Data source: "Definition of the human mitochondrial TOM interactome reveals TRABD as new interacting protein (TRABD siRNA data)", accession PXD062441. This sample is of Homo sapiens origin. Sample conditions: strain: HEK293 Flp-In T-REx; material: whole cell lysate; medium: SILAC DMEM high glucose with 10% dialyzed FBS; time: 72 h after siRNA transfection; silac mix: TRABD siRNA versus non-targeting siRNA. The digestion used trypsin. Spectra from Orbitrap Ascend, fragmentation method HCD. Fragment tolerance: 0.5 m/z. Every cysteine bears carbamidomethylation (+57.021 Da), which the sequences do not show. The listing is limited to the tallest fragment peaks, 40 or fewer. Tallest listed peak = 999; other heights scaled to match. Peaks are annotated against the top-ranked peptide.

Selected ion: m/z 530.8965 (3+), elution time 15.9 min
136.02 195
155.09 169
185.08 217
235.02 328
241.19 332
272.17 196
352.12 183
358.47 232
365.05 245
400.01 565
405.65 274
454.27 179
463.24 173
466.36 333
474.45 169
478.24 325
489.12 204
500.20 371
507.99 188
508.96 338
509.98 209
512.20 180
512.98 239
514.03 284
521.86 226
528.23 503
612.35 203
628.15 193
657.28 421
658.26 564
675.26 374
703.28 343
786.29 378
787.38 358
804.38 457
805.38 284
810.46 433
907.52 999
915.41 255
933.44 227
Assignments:
185.08,y1 +R[+10.0083]
272.17,y2 +S
658.26,y5 +EEQ
675.26,b5
804.38,b6 +E
933.44,b7 +E
512.20,y4-NH3
528.23,b4-H2O
657.28,b5-H2O
915.41,b7-H2O
136.02,immonium Y
805.38,b6 isotope
Best match: ESR[+10.0083]YEEEEEQSR[+10.0083]
Assignment confidence: secure, 99%
Competing matches: n/a
Modified residues: a heavy SILAC label on R3 and a heavy SILAC label on R12
Chemical formula: C50[13C]12H95N11[15N]8O29
Calculated monoisotopic mass: 1589.6708 Da
Bond coverage: 5 of 11
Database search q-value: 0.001
From protein: FACT complex subunit SPT16 (SUPT16H, Q9Y5B9)
Residues: 1003-1014
Protein's organism: Homo sapiens
Neutral mass: 1589.668 Da
Residues the ladder does not order: E1-E5, E8-Q10